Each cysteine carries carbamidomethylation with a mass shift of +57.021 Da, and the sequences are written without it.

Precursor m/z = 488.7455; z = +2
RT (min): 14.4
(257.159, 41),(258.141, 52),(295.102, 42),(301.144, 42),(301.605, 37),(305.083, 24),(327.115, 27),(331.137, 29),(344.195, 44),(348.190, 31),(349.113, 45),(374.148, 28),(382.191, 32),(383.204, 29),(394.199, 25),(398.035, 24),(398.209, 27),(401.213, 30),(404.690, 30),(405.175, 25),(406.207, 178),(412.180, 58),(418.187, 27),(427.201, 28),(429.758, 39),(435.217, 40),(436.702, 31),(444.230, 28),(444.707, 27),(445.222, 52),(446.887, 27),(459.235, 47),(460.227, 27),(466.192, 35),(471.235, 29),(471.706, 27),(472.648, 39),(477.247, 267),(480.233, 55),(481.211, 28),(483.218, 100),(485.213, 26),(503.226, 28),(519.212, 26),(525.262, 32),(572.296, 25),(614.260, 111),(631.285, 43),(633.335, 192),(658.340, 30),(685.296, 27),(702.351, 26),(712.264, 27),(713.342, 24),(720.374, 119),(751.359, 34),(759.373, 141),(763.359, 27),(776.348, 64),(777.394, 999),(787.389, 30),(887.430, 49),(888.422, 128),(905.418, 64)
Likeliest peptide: AQGSGVAMQK, probability 99%
Modifications: none | Monoisotopic mass: 975.4808 Da | Error: -4.4 ppm | Intensity explained: 61% | Backbone bonds with an ion: 5 of 9 | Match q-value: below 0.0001 | Precursor neutral mass: 975.476 Da | Specificity: one end was not made by the enzyme
Labelled peaks: y3+ (406.207) | y4+ (477.247) | y6+ (633.335) | y7+ (720.374) | y8+ (777.394) | y2-H2O+ (257.159) | y2-NH3+ (258.141) | y4-H2O+ (459.235) | y4-NH3+ (460.227) | y7-H2O+ (702.351) | y8-H2O+ (759.373) | y9-H2O+ (887.430) | y9-NH3+ (888.422) | y9-H2O++ (444.230) | y9-NH3++ (444.707) | b6-NH3+ (483.218) | b8-NH3+ (685.296) | p-NH3++ (480.233)

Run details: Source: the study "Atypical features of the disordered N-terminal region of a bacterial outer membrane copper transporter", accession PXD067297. The biological material was derived from Caulobacter vibrioides NA1000. Sample conditions: strain: NA1000; medium: PYE. Digestion was done with trypsin. Acquisition instrument: timsTOF Pro.